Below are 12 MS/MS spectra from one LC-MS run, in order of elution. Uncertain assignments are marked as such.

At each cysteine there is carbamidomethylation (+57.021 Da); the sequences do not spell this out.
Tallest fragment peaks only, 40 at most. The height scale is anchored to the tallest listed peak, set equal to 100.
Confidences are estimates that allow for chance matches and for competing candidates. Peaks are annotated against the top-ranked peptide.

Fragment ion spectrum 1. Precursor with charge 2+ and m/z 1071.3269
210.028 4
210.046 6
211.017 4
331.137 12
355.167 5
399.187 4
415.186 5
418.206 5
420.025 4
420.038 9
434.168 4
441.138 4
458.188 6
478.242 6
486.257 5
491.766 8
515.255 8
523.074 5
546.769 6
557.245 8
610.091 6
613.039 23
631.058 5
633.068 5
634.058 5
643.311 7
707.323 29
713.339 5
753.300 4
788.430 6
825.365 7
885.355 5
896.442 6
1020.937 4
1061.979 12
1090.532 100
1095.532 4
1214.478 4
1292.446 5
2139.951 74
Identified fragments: -
Sequence: no peptide assigned

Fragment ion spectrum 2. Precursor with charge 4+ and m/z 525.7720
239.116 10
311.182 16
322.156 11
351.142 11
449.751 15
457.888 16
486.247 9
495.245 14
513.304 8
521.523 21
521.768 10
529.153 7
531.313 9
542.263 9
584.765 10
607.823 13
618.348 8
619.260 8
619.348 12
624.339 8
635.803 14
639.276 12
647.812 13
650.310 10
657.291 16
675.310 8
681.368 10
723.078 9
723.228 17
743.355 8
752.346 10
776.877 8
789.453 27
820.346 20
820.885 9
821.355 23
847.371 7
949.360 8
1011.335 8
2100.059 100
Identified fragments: -
Sequence: unidentified

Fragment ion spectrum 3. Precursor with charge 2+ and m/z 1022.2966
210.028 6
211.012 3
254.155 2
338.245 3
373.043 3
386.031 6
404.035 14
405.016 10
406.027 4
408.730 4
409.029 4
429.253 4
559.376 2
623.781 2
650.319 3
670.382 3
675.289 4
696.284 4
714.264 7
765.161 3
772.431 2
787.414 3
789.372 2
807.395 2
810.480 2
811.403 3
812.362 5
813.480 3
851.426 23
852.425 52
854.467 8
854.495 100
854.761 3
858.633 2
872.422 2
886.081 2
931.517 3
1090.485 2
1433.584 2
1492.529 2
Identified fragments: -
Sequence: none found

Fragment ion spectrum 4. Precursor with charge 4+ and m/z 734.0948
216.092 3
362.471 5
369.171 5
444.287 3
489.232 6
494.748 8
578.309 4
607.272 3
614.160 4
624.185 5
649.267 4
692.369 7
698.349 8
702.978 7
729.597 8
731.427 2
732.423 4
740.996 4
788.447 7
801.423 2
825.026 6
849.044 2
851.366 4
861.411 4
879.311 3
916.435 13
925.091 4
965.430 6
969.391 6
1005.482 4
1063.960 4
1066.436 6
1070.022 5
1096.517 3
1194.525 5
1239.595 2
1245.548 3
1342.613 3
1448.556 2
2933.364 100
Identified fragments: -
Sequence: not identified

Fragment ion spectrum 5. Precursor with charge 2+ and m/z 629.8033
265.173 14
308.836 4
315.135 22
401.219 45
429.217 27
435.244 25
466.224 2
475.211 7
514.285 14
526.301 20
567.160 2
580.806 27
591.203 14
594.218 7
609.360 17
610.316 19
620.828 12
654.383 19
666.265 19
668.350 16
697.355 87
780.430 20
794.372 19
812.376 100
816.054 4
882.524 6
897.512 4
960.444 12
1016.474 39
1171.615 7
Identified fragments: 429.217 = b4-H2O; 610.316 = y5; 697.355 = y6; 794.372 = y7-H2O; 812.376 = y7; 1016.474 = y9
Sequence: ELGFDSSNVYK
How sure: 90%
Precursor mass error: +3.4 ppm

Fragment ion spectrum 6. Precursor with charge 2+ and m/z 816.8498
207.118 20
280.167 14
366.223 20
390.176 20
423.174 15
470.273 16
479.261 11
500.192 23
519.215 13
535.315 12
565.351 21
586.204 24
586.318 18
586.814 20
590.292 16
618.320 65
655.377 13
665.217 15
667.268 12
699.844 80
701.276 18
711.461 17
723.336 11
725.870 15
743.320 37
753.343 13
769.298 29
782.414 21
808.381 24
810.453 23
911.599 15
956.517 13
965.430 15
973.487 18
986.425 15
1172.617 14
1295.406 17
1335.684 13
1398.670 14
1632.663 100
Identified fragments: 535.315 = y5; 743.320 = y13++; 986.425 = y8
Sequence: FPDASECCMAVAFK
How sure: 60%
Alternatives: none of these - 40%

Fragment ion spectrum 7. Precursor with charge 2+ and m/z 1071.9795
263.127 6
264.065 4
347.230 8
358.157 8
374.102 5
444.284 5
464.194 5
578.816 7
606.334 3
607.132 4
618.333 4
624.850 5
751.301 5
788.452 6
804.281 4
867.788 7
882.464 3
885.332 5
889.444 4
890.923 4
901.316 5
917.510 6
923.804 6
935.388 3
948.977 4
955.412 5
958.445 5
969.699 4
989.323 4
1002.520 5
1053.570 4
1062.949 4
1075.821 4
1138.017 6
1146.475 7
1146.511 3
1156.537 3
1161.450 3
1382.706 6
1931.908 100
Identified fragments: -
Sequence: unassigned

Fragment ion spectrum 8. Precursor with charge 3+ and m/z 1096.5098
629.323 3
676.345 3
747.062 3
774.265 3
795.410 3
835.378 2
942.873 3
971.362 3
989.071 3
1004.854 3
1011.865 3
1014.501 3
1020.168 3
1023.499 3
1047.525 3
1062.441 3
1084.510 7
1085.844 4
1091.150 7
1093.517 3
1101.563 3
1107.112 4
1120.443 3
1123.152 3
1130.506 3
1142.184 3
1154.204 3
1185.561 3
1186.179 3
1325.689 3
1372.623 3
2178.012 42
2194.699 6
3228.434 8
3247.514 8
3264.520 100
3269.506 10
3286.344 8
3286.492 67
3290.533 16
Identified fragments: -
Sequence: unidentified

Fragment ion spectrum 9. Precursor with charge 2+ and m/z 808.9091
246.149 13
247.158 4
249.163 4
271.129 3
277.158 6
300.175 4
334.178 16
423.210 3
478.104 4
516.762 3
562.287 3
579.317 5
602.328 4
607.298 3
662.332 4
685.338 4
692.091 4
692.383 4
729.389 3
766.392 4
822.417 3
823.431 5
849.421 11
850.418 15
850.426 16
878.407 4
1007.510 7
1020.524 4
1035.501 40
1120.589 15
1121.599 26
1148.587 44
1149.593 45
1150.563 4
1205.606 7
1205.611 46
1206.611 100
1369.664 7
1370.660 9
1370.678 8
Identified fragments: -
Sequence: unidentified

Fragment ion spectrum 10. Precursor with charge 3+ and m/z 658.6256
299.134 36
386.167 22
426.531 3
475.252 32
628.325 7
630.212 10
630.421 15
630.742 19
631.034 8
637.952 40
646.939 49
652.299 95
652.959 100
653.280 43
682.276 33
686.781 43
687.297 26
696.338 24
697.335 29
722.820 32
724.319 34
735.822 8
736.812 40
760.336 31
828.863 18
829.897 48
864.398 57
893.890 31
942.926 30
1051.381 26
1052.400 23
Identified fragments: -
Sequence: unassigned

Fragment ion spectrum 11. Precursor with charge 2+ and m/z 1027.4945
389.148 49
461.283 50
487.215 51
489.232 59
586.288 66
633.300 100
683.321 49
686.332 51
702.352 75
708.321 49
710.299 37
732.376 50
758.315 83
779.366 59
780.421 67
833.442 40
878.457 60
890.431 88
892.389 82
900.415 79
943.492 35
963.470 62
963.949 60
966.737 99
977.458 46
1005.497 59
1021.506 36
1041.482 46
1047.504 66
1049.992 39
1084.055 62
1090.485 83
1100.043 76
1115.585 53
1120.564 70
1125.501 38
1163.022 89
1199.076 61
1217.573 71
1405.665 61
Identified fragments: -
Sequence: no peptide assigned

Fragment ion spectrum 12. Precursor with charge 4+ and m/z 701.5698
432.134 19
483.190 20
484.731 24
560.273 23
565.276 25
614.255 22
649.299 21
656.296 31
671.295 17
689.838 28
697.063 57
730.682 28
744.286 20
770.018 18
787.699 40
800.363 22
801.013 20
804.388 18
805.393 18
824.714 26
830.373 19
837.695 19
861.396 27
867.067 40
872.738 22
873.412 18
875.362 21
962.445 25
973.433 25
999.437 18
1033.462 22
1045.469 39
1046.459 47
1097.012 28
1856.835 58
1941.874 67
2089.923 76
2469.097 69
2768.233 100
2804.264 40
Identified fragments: -
Sequence: no confident match

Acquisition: In terms of species, the sample is from Chlamydomonas reinhardtii. The study asks how mitochondrial complex I, including the ferredoxin bridge and carbonic anhydrase domain, is assembled in Chlamydomonas reinhardtii, focusing on the assembly factor NDUFAF3. Mitochondria from a strain with C-terminally 3xFLAG-tagged NDUFAF3 were used for anti-FLAG immunoprecipitations, compared with wild-type mitochondria. Protein G immunoprecipitations with or without TYKY antibodies were also run, and interacting proteins were identified by mass spectrometry. Sample details: material: purified mitochondria; extract: immunoprecipitation eluate. Protease for the digest: trypsin. What were the spectra measured on? Q Exactive.